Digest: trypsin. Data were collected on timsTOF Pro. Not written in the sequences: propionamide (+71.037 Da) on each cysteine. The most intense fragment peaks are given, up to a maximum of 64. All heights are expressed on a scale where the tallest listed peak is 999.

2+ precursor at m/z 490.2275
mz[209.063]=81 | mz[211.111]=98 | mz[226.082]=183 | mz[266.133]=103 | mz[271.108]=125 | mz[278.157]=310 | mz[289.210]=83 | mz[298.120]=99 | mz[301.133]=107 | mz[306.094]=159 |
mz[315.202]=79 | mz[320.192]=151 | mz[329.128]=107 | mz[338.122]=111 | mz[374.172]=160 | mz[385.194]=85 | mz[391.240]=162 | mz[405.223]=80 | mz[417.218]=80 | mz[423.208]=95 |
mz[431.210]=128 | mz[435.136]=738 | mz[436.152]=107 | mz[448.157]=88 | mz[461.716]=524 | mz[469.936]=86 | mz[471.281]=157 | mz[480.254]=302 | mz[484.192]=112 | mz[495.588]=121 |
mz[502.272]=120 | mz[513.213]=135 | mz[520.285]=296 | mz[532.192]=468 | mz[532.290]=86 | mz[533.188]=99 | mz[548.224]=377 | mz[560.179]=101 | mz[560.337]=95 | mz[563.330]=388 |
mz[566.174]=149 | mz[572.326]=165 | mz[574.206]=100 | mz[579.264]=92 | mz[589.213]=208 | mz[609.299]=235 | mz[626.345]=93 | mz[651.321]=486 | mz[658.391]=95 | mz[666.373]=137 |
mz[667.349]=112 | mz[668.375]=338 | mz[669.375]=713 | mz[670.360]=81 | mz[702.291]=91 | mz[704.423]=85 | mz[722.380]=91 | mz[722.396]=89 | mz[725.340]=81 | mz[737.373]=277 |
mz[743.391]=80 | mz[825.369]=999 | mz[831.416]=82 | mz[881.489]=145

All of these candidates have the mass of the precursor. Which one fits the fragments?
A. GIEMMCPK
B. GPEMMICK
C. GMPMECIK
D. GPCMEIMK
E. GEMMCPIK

D, sequence GPCMEIMK.

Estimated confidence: 0.99
Matched peaks:
825.369: y_6+
435.136: CME internal
461.716: y_7++
651.321: y_5+
532.192: PCME internal
548.224: CMEI internal
278.157: y_2+
520.285: y_4+
589.213: b_5+
391.240: y_3+
374.172: MEI internal
502.272: y_4-H2O+
301.133: a_3+
329.128: b_3+
702.291: b_6+